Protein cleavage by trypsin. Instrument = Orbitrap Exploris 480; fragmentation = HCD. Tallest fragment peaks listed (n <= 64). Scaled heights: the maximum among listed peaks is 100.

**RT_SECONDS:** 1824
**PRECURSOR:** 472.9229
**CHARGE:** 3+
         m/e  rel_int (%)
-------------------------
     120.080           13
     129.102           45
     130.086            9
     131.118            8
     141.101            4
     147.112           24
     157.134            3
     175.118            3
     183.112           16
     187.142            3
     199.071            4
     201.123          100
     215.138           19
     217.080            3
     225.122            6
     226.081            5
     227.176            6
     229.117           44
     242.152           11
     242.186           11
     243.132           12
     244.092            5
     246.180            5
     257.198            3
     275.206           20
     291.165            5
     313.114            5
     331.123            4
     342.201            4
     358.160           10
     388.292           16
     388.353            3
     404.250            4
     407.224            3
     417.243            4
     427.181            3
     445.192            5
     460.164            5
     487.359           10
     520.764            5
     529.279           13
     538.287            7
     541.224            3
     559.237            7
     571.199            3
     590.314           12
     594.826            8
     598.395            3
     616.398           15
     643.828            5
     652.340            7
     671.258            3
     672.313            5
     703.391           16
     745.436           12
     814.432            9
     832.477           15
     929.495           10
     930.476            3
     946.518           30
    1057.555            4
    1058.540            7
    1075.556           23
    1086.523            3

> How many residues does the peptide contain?
Peptide length = 12 residues.

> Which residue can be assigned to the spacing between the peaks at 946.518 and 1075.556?
Subtraction gives 129.038, which matches the residue mass of glutamate (E) (129.043).

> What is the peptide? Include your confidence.
IDLENSEEVLKK (prob. 99%)

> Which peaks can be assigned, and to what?
201.123 a2; 129.102 y1-H2O; 229.117 b2; 946.518 y8; 147.112 y1; 1075.556 y9; 275.206 y2; 215.138 LE-CO internal; 388.292 y3; 832.477 y7; 616.398 y5; 529.279 y9-H2O(2+); 243.132 LE internal; 745.436 y6; 242.186 LK internal; 487.359 y4; 929.495 y8-NH3; 358.160 DLE internal; 130.086 y1-NH3; 594.826 y10(2+); 652.340 y11(2+); 1058.540 y9-NH3; 538.287 y9(2+); 225.122 LE-H2O internal; 445.192 SEEV internal; 244.092 EN internal; 643.828 y11-NH3(2+); 460.164 ENSE internal; 672.313 b6; 226.081 EN-H2O internal; 313.114 ENS-H2O internal; 199.071 SE-H2O internal; 342.201 b3; 1057.555 y9-H2O; 331.123 ENS internal; 217.080 SE internal; 598.395 y5-H2O; 257.198 y2-H2O

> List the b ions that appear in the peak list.
b2, b3 and b6.

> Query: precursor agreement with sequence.
Calculated m/z 472.9242 implies an error of -2.8 ppm.

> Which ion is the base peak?
The ion observed at m/z 201.123 is a2. It represents the first 2 residues (ID), charge 1+, minus CO.